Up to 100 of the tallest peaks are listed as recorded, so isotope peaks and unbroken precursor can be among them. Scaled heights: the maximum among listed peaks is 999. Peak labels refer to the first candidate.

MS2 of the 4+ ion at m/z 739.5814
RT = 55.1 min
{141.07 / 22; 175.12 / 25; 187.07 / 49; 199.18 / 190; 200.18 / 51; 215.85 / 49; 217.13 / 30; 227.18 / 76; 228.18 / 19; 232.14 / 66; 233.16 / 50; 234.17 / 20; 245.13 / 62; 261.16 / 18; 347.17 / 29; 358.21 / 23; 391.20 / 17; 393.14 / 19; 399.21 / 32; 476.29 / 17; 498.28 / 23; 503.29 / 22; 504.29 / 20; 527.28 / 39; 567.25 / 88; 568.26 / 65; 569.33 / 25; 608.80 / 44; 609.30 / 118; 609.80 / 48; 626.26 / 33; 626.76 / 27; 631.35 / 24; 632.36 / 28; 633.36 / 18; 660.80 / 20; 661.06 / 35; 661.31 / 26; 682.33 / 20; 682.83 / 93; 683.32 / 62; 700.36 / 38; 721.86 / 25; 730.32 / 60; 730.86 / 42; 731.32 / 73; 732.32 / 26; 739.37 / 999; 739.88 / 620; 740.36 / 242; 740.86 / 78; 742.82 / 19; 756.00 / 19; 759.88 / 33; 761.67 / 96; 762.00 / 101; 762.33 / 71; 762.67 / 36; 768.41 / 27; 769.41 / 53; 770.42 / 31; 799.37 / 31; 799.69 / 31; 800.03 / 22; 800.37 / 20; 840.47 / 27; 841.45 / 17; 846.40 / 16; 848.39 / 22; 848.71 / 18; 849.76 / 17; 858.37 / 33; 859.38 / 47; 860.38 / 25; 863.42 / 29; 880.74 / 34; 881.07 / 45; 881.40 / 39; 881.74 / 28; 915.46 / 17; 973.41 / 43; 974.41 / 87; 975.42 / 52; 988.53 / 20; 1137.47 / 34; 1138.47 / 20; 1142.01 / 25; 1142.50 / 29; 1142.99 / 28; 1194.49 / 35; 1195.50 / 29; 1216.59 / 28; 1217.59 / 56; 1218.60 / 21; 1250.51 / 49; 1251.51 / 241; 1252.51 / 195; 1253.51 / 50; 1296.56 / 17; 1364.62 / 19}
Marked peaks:
m/z 175.12: y1 +R
m/z 399.21: y3 +HS
m/z 498.28: y4 +V
m/z 700.36: y6 +MA
m/z 863.42: y7 +Y
m/z 1296.56: y11
m/z 742.82: y13 2+ +ST
m/z 1142.01: y21 2+
m/z 761.67: y21 3+
m/z 799.37: y22 3+ +I
m/z 848.39: y23 3+ +F
m/z 880.74: y24 3+ +P
m/z 660.80: y24 4+
m/z 187.07: b2 +AD
m/z 245.13: y2-NH3
m/z 846.40: y7-NH3
m/z 661.06: y24 4+ 13C
m/z 661.31: y24 4+ 13C2
m/z 762.00: y21 3+ 13C
m/z 762.33: y21 3+ 13C2
m/z 762.67: y21 3+ 13C3
m/z 881.07: y24 3+ 13C
m/z 881.40: y24 3+ 13C2
m/z 881.74: y24 3+ 13C3
Rank 1: ADEPFIPSRGDSAQSTGC[Carbamidomethyl]DTYMAVHSR (0.99)
Modifications: carbamidomethylation on C18; Molecular formula: C122H187N37O45S2; Monoisotopic mass: 2954.2923 Da; Precursor error: +1.4 ppm; Intensity explained: 15%; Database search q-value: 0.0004; Protein: Placenta-specific protein 9 (PLAC9, Q2TBK3); Position in protein: 22-48; Protein's organism: Bos taurus; Observed mass: 2954.296 Da; Stretches of unproven order: A1-D2, P7-Q14, S15-T16, G17-T20, M22-A23, H25-S26

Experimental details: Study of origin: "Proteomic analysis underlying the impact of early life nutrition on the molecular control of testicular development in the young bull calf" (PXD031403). Taxonomy: Bos taurus. Conditions of this sample: material: testes parenchyma. Digestion: trypsin. Fragment spectra were generated by HCD and measured on Q Exactive.